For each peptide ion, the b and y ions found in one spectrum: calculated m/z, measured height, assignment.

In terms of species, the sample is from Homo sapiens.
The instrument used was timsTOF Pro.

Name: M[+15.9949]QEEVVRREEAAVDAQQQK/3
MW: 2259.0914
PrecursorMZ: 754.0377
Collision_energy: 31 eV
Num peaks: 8
275.171 86 y2
403.230 56 y3
405.144 92 b3
602.326 55 y5
829.894 100 b14^2
865.412 76 b15^2
1057.500 96 b18^2
1087.538 55 y10

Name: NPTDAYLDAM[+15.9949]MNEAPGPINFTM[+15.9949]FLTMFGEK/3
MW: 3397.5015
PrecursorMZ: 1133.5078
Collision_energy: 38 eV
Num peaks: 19
333.177 6 y3
480.245 47 y4
499.215 55 b5
610.788 100 y10^2
611.286 29 y5
662.278 27 b6
712.333 27 y6
775.362 51 b7
825.417 38 y7
846.412 39 y14^2
890.389 29 b8
923.449 67 y16^2
958.968 54 y17^2
961.426 42 b9
1023.489 54 y18^2
1119.521 19 y9
1146.031 27 y20^2
1239.502 27 b11
1482.588 15 b13

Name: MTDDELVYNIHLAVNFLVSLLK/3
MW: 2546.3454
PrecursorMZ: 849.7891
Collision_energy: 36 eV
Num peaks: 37
233.095 19 b2
260.197 23 y2
348.122 24 b3
373.281 28 y3
460.313 21 y4
463.149 44 b4
467.292 26 y8^2
516.826 40 y9^2
559.381 60 y5
592.192 25 b5
666.300 24 b11^2
677.416 36 y12^2
705.276 96 b6
722.842 43 b12^2
733.958 15 y13^2
758.361 33 b13^2
790.980 36 y14^2
804.344 23 b7
819.534 22 y7
864.917 21 b15^2
872.511 52 y15^2
922.046 100 y16^2
933.577 19 y8
938.451 52 b16^2
967.408 23 b8
978.588 43 y17^2
994.993 63 b17^2
1032.645 16 y9
1043.109 28 y18^2
1081.451 13 b9
1100.622 21 y19^2
1103.682 57 y10
1158.136 46 y20^2
1194.535 17 b10
1208.660 19 y21^2
1216.766 7 y11
1353.825 23 y12

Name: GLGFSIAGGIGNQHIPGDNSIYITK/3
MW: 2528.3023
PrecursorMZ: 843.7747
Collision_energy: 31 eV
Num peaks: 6
711.878 76 b15^2
760.399 46 b9
760.404 66 b16^2
846.429 100 b18^2
873.483 21 b10
885.463 51 y16^2

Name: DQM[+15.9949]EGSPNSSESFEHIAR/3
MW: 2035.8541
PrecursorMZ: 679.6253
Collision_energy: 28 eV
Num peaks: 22
244.093 35 b2
359.240 22 y3
391.128 55 b3
430.225 37 y7^2
496.299 10 y4
520.171 49 b4
538.262 32 y9^2
577.192 27 b5
581.778 64 y10^2
625.342 27 y5
638.799 31 y11^2
664.224 20 b6
687.326 22 y12^2
730.842 43 y13^2
759.353 50 y14^2
772.410 18 y6
823.874 100 y15^2
859.442 17 y7
897.392 45 y16^2
988.485 25 y8
1162.549 7 y10
1276.592 29 y11

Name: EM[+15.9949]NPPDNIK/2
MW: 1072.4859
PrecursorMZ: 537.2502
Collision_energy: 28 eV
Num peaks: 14
260.197 3 y2
277.085 12 b2
374.240 8 y3
391.128 6 b3
488.181 3 b4
489.267 4 y4
585.234 2 b5
586.320 5 y5
683.372 100 y6
700.261 2 b6
797.415 27 y7
814.304 3 b7
927.388 2 b8
944.451 2 y8

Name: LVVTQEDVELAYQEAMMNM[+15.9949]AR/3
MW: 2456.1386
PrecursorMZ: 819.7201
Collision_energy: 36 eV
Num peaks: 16
213.160 72 b2
393.191 100 y3
507.234 56 y4
541.334 62 b5
630.762 56 y10^2
638.275 21 y5
769.315 72 y6
785.404 24 b7
787.344 37 y13^2
840.352 31 y7
884.472 28 b8
969.395 49 y8
1013.515 41 b9
1022.942 59 y17^2
1097.454 5 y9
1126.599 28 b10

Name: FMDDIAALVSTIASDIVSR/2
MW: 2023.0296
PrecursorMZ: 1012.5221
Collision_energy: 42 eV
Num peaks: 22
262.151 50 y2
361.219 66 y3
394.143 63 b3
474.303 44 y4
509.170 46 b4
589.330 29 y5
622.254 68 b5
676.362 30 y6
693.291 30 b6
747.400 41 y7
764.328 100 b7
860.484 31 y8
877.412 45 b8
961.531 70 y9
976.481 55 b9
1048.563 99 y10
1063.513 36 b10
1147.632 31 y11
1260.716 35 y12
1277.645 30 b12
1331.753 15 y13
1402.790 13 y14

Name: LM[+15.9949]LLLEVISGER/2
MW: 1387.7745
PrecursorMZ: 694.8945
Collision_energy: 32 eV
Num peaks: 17
261.127 78 b2
361.183 23 y3
374.211 100 b3
448.215 43 y4
487.295 84 b4
561.299 11 y5
600.379 30 b5
660.367 95 y6
729.422 29 b6
789.410 100 y7
828.490 16 b7
902.494 96 y8
941.574 23 b8
1015.578 41 y9
1028.606 11 b9
1128.662 26 y10
1214.670 10 b11